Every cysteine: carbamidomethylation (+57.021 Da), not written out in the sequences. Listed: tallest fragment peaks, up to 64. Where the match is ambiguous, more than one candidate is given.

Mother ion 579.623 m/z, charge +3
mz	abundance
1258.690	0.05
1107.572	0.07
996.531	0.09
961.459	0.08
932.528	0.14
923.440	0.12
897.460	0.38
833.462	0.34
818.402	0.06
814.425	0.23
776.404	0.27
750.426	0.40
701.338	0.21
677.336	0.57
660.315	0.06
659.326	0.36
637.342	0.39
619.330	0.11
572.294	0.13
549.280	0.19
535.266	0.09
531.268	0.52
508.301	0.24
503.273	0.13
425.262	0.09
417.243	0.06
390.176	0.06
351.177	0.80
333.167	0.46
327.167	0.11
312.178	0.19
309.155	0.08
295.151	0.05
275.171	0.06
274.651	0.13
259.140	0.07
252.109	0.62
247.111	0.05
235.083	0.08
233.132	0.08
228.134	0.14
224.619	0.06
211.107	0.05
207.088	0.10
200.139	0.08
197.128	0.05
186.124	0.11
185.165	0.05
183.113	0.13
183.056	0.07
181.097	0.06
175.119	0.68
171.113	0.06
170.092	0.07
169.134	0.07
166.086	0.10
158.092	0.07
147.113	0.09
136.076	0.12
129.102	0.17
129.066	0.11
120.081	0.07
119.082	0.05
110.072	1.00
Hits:
1) HNVPTQVM(+15.99)IEM(+15.99)LHR, confident, 99%
Mods: oxidation on M8 and oxidation on M11; Chemical formula: C73H121N23O22S2; Monoisotopic mass: 1735.8498 Da; Bond coverage: 12 of 13; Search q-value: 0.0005; Neutral mass: 1735.847 Da; Residues the ladder does not order: H1-N2
Peak identities: imm. H at 110.072 | y1-NH3+ at 158.092 | internal VP-CO at 169.134 | y1+ at 175.119 | internal VP at 197.128 | internal QV-CO at 200.139 | b4++ at 224.619 | internal QV at 228.134 | b2-NH3+ at 235.083 | internal VM(+15.99) at 247.111 | b2+ at 252.109 | y2-NH3+ at 295.151 | internal PTQ-H2O at 309.155 | y2+ at 312.178 | internal PTQ at 327.167 | b3-H2O+ at 333.167 | b3+ at 351.177 | y3+ at 425.262 | y4-CH4SO+ at 508.301 | b5-H2O+ at 531.268 | b5+ at 549.280 | y4+ at 572.294 | y5-CH4SO+ at 637.342 | b6-H2O+ at 659.326 | b6-NH3+ at 660.315 | b6+ at 677.336 | y5+ at 701.338 | y6-CH4SO+ at 750.426 | b7+ at 776.404 | y6+ at 814.425 | y7-CH4SO+ at 897.460 | b8+ at 923.440 | y7+ at 961.459 | y8-CH4SO+ at 996.531

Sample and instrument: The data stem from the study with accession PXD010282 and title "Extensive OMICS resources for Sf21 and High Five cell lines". Species in the dataset: Spodoptera frugiperda and Trichoplusia ni. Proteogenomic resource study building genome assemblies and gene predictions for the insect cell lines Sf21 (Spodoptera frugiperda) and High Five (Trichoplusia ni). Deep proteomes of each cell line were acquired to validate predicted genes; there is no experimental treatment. Proteins were digested with trypsin. Note that fragments of known charge are reported as if singly charged.